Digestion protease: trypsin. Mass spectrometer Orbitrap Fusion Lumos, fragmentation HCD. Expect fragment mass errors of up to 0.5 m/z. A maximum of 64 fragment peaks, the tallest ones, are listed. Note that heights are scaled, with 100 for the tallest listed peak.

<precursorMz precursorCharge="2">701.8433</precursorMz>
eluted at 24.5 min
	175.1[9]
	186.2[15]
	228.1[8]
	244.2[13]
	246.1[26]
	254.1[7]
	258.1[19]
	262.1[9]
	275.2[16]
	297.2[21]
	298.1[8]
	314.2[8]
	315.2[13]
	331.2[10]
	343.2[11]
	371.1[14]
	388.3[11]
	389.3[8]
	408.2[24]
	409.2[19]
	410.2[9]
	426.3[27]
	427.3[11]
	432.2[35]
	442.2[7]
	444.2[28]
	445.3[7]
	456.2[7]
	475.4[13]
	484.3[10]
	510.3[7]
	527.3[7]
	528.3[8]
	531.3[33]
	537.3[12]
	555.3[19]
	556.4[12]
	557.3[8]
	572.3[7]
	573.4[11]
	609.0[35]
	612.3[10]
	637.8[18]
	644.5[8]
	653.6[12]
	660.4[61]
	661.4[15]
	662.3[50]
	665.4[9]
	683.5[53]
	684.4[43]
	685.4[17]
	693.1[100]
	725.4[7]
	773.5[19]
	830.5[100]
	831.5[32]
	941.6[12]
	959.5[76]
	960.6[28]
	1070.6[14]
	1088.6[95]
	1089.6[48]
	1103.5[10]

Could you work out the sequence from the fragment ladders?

Precursor neutral mass is 1401.672 Da (m/z 701.8433, charge state 2+).

Here is the y series, read from the C-terminus and starting from water plus a proton (19.018):
y1 175.1: +156.1 = R
y2 246.1: +71.0 = A
y 432.2: +186.1 = a gap consistent with W, or A + D, or E + G, or S + V
y 531.3: +99.1 = V
y 660.4: +129.1 = E
y 773.5: +113.1 = L/I
y 830.5: +57.0 = G
y 959.5: +129.0 = E
y 1088.6: +129.1 = E
MH+ exceeds the last y ion by 314.1, corresponding to a gap consistent with K/Q + W

b series, N-terminal end first, starting from the mass of a proton (1.007):
b 315.2: +314.2 = a gap consistent with K/Q + W
b 444.2: +129.0 = E
b 573.4: +129.2 = E

Together the steps give [314.2 Da]EEGLEV[186.1 Da]AR, with each open stretch written as its mass. Each L may be isoleucine.

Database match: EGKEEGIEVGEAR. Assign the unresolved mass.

EGK weighs 314.159, for the gap of 314.2.
GE weighs 186.064, for the gap of 186.1.
Calculated mass 1401.674 Da; observed 1401.672 Da.

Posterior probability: 0.99
Peak assignments:
175.1 → y1+
246.1 → y2+
432.2 → y4+
531.3 → y5+
660.4 → y6+
773.5 → y7+
830.5 → y8+
959.5 → y9+
1088.6 → y10+
609.0 → y11++
315.2 → b3+
444.2 → b4+
573.4 → b5+
228.1 → y2-H2O+
1070.6 → y10-H2O+
297.2 → b3-H2O+
426.3 → b4-H2O+
555.3 → b5-H2O+
612.3 → b6-H2O+
725.4 → b7-H2O+
693.1 → p-H2O++
427.3 → b4-H2O+ iso1
445.3 → b4+ iso1
661.4 → y6+ iso1
831.5 → y8+ iso1
960.6 → y9+ iso1
1089.6 → y10+ iso1